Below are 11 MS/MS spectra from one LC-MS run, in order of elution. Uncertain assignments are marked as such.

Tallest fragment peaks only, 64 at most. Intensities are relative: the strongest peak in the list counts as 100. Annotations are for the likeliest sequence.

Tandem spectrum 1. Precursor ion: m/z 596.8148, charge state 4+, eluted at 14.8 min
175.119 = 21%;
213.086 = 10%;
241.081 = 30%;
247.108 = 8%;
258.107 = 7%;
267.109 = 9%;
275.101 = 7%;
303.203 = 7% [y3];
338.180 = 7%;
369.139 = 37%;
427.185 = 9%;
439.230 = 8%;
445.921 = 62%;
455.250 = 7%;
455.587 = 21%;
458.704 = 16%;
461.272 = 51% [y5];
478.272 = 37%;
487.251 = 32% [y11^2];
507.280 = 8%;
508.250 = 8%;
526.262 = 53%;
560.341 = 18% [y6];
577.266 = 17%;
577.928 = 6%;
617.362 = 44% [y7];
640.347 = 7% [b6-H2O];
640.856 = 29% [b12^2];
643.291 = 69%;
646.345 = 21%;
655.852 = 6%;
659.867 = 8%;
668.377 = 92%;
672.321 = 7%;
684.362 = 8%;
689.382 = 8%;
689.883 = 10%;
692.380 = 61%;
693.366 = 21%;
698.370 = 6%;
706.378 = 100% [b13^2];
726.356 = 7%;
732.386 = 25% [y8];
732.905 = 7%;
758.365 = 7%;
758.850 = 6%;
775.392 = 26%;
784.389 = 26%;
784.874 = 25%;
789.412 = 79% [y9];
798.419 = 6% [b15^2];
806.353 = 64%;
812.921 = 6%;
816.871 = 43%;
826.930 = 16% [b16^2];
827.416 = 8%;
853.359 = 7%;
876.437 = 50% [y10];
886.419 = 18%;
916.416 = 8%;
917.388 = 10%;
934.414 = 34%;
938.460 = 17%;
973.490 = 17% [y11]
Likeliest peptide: TTTRPTRPKPSGMPSGN[Deamidated]GVGTGVK - high, 90%

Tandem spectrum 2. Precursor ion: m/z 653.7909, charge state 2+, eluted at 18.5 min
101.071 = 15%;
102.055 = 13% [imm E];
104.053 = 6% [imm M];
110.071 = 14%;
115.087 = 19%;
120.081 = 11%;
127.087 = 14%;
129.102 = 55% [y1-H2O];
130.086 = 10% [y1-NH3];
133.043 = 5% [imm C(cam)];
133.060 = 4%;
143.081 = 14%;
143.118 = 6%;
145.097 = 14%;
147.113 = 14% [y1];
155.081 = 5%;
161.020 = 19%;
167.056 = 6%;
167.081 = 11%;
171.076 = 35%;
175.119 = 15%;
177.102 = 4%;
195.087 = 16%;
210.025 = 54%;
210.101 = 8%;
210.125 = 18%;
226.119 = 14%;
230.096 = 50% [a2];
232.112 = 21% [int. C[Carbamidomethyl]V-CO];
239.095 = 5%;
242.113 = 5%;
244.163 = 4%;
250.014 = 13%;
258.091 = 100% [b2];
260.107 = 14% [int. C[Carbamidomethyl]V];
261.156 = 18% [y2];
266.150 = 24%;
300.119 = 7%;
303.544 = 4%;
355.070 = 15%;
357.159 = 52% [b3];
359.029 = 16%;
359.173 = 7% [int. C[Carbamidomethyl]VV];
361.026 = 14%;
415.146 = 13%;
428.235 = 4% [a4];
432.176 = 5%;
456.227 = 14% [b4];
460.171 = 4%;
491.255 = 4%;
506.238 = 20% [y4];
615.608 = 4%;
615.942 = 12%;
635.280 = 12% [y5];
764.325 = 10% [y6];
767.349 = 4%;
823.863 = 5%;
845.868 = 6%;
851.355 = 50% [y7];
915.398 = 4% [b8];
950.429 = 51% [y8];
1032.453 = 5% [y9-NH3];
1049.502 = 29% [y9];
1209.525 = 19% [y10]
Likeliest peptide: PC[Carbamidomethyl]VVSEENMNK - very high, 99%

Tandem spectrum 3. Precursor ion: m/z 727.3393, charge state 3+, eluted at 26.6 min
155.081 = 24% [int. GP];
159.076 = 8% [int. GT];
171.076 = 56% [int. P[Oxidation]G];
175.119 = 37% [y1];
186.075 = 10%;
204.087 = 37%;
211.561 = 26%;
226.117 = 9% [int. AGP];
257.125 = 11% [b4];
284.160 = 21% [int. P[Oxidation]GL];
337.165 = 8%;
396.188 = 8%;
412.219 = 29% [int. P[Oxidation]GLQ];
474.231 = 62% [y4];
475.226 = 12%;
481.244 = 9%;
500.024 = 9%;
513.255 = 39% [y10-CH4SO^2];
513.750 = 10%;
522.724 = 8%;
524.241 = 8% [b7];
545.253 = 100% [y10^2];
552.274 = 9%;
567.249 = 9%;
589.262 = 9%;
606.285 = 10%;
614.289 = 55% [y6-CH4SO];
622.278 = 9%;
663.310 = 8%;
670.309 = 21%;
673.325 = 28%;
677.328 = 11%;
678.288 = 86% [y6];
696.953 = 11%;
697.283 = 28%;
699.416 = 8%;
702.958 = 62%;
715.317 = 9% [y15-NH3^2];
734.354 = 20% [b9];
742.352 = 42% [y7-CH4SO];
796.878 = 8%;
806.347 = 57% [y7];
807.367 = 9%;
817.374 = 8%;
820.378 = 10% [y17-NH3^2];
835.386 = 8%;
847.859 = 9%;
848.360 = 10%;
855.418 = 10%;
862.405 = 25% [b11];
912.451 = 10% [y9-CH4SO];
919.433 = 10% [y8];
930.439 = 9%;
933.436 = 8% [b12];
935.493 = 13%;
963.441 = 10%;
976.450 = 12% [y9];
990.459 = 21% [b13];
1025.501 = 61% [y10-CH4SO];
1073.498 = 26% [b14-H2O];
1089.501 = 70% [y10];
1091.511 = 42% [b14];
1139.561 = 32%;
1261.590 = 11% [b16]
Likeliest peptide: GAAGPP[Oxidation]GPP[Oxidation]GAAGTP[Oxidation]GLQGM[Oxidation]P[Oxidation]GER - low, 60%

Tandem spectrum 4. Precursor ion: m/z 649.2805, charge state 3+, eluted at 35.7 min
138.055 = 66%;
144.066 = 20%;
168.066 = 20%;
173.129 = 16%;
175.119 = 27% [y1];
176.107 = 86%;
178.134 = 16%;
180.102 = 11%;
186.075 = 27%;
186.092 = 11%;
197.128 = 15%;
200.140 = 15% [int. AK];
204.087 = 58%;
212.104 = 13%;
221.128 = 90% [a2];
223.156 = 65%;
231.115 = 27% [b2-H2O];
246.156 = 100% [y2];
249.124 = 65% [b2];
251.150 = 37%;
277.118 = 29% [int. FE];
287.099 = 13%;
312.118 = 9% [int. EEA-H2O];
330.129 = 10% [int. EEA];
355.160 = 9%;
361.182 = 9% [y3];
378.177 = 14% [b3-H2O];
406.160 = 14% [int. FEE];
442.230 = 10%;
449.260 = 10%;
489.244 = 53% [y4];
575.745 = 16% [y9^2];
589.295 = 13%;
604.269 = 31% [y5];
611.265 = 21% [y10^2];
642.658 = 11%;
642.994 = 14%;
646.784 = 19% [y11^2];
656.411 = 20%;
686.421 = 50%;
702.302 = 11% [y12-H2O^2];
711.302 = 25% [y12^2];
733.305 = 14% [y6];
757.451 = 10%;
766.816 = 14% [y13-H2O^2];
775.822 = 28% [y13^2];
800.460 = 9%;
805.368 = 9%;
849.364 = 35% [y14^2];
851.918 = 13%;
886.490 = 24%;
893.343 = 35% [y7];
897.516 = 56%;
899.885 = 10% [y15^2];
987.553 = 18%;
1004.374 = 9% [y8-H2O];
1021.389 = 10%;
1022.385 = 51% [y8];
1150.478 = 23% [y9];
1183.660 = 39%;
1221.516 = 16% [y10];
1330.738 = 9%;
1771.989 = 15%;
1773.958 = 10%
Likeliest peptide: FTFEEAAKEC[Carbamidomethyl]EN[Deamidated]QDAR - very high, 98%

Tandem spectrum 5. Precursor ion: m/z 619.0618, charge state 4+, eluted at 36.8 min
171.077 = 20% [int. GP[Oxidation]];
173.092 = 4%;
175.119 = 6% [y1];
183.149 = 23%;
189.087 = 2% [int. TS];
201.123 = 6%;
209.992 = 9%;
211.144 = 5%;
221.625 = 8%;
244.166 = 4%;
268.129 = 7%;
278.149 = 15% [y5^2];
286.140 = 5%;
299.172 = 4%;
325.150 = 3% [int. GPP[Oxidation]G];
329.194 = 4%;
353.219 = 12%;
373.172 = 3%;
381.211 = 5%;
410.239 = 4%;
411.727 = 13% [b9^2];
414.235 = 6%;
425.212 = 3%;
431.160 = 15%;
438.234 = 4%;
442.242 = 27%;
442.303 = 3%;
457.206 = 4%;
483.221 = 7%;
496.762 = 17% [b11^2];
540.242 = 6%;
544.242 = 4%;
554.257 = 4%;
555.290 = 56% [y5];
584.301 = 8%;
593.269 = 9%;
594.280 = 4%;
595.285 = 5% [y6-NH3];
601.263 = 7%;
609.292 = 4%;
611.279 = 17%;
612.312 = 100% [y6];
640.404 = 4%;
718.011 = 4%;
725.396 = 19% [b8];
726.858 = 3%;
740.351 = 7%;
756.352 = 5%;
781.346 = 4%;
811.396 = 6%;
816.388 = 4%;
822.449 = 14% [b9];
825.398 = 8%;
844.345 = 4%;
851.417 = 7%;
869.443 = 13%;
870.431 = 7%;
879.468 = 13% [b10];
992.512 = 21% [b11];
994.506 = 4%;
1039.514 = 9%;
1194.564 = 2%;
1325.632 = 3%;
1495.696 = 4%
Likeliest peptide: GARGPTGKPGP[Oxidation]KGTSGGDGPP[Oxidation]GPPGER - very low, 25%

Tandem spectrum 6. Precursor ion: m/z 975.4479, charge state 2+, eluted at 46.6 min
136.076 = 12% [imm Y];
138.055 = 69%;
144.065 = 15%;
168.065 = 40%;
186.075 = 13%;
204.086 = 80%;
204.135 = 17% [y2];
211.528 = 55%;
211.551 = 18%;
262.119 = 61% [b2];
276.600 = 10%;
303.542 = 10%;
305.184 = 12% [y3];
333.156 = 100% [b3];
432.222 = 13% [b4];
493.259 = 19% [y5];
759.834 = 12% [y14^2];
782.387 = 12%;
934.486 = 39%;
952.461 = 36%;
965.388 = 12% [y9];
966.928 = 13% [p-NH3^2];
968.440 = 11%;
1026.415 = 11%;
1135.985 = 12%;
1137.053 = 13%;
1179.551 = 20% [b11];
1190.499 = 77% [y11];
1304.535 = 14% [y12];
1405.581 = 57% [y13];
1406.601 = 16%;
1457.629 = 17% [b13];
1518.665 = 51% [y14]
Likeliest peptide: FNAVLTNPQGDYDTSTGK plus a sodium ion in place of a proton (+21.982 Da), site not determined - high, 90%

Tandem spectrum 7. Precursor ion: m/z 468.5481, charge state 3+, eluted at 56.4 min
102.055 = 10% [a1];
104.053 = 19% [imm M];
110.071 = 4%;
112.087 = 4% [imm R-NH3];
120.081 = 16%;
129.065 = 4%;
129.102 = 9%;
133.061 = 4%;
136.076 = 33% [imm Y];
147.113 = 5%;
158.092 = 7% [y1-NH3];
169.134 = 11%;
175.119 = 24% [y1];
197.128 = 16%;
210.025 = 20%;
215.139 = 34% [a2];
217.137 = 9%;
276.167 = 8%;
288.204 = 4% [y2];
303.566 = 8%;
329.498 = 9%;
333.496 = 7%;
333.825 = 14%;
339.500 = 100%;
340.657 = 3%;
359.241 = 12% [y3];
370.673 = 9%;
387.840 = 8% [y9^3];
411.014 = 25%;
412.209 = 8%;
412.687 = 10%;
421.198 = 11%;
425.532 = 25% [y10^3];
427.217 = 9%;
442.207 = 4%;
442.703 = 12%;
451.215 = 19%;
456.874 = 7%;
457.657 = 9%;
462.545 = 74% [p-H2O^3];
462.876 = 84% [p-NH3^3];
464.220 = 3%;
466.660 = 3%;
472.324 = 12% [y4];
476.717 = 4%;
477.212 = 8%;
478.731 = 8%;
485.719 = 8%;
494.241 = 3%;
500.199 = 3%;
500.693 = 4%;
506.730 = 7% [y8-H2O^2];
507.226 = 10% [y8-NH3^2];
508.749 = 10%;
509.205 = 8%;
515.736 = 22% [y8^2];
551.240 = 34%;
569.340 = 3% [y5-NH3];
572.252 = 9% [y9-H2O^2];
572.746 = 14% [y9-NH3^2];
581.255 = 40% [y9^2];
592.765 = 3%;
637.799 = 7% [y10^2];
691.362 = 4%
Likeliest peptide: EIMENYNIALR, carrying a calcium ion in place of two protons (+37.947 Da) at an undetermined site - high, 90%

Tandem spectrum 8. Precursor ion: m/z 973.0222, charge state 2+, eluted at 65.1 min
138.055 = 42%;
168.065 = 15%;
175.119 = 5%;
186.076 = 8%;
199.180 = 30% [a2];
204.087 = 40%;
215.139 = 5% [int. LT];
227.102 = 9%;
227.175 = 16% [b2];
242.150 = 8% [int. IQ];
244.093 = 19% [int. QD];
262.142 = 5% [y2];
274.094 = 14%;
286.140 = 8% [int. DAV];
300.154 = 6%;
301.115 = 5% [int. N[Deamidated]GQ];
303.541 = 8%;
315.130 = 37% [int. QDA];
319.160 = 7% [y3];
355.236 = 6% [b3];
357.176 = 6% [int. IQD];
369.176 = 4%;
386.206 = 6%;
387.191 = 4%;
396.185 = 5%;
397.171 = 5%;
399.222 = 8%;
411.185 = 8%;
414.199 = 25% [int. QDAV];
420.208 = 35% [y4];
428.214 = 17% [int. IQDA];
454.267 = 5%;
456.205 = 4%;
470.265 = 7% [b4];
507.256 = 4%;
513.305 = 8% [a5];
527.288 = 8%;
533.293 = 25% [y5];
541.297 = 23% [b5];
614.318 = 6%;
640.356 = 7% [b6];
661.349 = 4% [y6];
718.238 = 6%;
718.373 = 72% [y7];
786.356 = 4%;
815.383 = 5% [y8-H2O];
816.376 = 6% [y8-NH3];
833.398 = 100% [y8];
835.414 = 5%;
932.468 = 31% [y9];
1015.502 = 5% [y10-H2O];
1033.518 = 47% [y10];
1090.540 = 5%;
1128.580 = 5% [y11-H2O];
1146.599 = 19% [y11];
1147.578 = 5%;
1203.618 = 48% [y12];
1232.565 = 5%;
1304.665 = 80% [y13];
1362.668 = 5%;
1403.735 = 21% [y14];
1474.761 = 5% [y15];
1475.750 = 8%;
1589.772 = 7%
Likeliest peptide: LIQDAVTGLTVN[Deamidated]GQITGDK via the M+1 peak - high, 90%

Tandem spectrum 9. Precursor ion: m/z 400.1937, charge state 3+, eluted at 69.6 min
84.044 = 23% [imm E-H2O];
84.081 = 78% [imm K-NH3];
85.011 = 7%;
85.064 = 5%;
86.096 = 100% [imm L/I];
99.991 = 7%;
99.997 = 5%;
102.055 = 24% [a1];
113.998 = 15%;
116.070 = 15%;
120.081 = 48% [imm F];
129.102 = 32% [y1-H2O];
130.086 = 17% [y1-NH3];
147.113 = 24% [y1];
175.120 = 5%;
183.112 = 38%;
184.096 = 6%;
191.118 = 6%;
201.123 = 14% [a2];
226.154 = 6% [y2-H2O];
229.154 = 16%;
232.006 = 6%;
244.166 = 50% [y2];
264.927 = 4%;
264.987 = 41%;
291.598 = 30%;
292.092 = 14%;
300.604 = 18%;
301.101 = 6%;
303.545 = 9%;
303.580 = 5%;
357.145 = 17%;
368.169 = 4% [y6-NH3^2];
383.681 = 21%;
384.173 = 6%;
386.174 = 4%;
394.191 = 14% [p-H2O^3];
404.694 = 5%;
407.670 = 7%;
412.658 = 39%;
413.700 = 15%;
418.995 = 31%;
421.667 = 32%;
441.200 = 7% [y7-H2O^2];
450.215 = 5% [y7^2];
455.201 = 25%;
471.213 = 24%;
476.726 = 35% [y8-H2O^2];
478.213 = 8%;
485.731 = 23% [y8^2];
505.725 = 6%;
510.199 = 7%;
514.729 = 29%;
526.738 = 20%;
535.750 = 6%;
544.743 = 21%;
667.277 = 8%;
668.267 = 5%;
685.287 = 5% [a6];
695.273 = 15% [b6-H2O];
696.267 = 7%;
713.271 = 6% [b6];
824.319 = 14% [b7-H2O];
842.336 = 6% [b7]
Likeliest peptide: EVAFDLEIPK with a calcium ion in place of two protons (+37.947 Da) (unlocalised) - high, 90%

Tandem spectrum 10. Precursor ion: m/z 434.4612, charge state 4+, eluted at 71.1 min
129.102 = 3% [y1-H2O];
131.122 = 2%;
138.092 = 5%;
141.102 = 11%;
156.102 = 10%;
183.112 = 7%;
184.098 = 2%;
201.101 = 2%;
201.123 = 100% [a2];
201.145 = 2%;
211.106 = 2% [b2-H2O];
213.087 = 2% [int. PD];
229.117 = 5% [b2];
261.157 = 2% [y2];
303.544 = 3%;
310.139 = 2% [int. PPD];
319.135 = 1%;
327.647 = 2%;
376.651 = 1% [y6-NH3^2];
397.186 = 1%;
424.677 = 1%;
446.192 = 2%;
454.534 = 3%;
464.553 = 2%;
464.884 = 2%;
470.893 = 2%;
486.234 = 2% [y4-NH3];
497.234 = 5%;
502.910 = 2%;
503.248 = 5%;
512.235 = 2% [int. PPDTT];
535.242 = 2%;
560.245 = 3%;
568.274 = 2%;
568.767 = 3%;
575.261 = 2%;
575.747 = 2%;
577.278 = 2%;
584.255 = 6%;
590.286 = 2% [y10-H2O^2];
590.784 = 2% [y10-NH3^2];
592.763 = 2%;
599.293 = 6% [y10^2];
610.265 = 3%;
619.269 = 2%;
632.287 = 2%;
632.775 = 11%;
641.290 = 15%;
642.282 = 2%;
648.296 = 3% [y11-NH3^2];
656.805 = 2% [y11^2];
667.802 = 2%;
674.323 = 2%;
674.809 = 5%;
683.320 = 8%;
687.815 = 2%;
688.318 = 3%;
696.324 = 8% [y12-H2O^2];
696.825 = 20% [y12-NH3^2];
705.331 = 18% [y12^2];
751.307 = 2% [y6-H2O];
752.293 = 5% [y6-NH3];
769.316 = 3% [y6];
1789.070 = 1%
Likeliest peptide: DLPPDTTLLDLQNNK with a calcium ion in place of two protons (+37.947 Da) (unlocalised) - high, 90%

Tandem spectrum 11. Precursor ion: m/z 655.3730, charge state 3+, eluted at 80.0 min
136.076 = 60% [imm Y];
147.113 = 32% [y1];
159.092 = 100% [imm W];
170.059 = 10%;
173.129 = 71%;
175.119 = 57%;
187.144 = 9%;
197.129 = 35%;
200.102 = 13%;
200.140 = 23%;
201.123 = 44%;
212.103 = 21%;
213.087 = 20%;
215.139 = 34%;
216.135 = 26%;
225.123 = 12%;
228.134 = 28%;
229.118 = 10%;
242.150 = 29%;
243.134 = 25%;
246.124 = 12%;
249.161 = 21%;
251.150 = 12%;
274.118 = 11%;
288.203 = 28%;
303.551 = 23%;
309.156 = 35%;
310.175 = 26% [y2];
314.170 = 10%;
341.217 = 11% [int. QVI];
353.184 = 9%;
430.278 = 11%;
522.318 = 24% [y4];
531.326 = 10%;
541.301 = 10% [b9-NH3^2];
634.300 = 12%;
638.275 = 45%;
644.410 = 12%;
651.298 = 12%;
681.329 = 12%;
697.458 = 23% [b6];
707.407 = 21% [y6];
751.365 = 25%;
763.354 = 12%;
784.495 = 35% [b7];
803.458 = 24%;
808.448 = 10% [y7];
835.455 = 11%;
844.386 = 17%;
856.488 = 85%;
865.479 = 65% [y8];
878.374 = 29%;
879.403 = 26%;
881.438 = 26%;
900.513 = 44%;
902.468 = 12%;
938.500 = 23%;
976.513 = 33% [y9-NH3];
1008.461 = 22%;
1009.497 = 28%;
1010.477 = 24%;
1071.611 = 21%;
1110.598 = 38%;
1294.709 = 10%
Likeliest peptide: KQILTLSWQGTGQVIYK via the M+1 peak - very high, 99%

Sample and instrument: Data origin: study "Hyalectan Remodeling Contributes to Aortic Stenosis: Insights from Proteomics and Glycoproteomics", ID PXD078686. organism=Homo sapiens. Sample conditions: material: aortic valve leaflet; extract: 4 M guanidine hydrochloride extract (core matrisome), deglycosylated. Proteolysis was carried out with trypsin. The measurements used Q Exactive HF as the mass spectrometer and HCD for fragmentation.